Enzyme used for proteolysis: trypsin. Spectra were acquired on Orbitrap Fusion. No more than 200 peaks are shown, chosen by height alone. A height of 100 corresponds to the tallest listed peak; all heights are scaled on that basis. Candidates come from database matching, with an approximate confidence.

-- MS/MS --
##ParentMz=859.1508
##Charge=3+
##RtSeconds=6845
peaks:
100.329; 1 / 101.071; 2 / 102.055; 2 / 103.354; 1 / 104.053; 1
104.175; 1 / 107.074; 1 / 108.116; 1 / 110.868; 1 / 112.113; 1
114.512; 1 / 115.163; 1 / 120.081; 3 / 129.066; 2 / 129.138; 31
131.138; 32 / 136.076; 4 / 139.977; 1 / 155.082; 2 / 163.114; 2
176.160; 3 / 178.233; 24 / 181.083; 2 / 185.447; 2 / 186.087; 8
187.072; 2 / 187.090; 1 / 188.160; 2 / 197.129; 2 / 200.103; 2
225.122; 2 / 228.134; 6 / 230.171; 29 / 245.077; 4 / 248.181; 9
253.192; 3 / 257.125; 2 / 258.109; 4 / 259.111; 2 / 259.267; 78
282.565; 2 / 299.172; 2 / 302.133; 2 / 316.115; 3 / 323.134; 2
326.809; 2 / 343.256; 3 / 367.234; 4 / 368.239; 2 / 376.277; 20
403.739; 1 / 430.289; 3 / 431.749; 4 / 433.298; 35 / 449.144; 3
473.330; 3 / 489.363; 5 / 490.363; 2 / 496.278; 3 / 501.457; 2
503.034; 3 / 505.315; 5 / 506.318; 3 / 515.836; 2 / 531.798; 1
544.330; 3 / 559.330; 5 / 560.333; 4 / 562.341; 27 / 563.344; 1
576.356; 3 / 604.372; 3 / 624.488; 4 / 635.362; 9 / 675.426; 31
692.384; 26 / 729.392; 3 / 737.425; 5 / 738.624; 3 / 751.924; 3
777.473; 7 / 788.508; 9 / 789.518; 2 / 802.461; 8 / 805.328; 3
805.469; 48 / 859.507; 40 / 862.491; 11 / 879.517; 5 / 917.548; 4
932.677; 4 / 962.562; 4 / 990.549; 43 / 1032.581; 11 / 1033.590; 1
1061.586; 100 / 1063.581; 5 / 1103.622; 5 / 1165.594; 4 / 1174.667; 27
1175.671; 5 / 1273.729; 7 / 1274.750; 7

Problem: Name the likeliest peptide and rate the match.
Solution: (tmt)-LYEGIGQAIVQAADEILEGK(tmt) [0.99]

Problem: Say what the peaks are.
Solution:
- y1, 376.277
- y2, 433.298
- y3, 562.341
- y4, 675.426
- y5, 788.508
- y6, 917.548
- y7, 1032.581
- y8, 1103.622
- b1, 343.256
- b3, 635.362
- b4, 692.384
- b5, 805.469
- b6, 862.491
- b7, 990.549
- b8, 1061.586
- b9, 1174.667
- b10, 1273.729
- y3-H2O, 544.330
- a5, 777.473
- a8, 1033.590
- GQ internal, 186.087
- EG internal, 187.072
- QA internal, 200.103
- VQ internal, 228.134
- DE internal, 245.077
- GQA internal, 257.125
- AAD internal, 258.109
- IGQ internal, 299.172
- ADE internal, 316.115
- Imm-Q, 101.071
- Imm-E, 102.055
- Imm-Y, 136.076
- cleaved tag, 230.171
- reporter, 129.138
- reporter, 131.138
- GQ internal M+1, 187.090
- AAD internal M+1, 259.111
- y3 M+1, 563.344
- y5 M+1, 789.518
- b9 M+1, 1175.671

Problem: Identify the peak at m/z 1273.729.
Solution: mz=1273.729; ion=b10; description=the first 10 residues (LYEGIGQAIV), charge 1+